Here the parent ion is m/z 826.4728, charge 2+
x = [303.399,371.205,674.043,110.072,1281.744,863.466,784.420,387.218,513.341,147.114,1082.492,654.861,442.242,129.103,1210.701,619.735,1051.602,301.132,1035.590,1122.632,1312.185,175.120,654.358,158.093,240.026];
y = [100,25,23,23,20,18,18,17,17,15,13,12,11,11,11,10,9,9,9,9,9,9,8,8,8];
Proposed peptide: VMRPGKDITLVAHSK [90%]
Modifications: none
Formula: C72H126N22O20S
Monoisotopic mass: 1650.9239 Da
Precursor mass error: +4.3 ppm
Cleavages seen: 5 of 14
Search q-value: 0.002
Protein: Pyruvate dehydrogenase E1 component subunit beta, mitochondrial (Pdhb, Q7K5K3)
Residues: 226-240
Protein's organism: Drosophila melanogaster
Stretches of unproven order: V1-R3, P4-D7, I8-V11, H13-S14
Fragment matches: 110.072 -> immonium H, 129.103 -> y1-H2O, 147.114 -> y1, 371.205 -> y3, 387.218 -> b3, 442.242 -> y4, 784.420 -> b7, 1210.701 -> b11, 1281.744 -> b12

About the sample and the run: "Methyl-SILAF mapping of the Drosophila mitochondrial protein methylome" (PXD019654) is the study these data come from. The biological material was derived from Drosophila melanogaster. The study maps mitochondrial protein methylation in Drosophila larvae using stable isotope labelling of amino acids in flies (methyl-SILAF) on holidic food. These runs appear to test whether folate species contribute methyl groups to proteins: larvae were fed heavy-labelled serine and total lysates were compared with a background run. The proteins were cleaved with trypsin. Fragmentation: HCD.